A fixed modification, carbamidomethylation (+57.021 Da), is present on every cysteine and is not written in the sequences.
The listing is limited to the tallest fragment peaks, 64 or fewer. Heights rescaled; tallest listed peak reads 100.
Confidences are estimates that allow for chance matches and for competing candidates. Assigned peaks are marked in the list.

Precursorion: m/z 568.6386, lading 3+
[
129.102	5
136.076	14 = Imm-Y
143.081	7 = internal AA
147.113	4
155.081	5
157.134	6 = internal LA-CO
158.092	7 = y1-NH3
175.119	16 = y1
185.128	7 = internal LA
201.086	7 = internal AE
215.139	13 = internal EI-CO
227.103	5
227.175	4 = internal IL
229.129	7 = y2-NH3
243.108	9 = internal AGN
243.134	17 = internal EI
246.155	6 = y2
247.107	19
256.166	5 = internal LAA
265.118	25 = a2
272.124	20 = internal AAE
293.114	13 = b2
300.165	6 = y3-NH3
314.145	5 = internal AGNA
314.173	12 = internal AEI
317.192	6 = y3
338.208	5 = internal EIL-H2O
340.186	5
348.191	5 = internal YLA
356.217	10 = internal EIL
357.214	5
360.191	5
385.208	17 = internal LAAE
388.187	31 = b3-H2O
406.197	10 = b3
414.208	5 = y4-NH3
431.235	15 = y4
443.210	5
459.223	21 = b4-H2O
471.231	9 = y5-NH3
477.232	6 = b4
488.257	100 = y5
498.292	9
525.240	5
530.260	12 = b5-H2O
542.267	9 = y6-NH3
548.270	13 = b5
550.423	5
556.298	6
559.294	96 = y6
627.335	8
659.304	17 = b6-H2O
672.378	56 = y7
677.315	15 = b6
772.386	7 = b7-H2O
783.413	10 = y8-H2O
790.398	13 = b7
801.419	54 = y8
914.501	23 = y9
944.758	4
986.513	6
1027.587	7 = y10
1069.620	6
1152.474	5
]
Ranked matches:
* EYLAAEILELAGNAAR, 0.99
Elemental formula: C75H122N20O25; Stretches of unproven order: E1-Y2

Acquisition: The biological source of the sample is Homo sapiens. Experimental condition: clinical group: histologically normal; time: fetal; material: heart; extract: basic reversed-phase peptide fractionation; method: basic reversed-phase fractionation, LTQ Orbitrap Elite; fraction: 24. How were the ions fragmented? By HCD.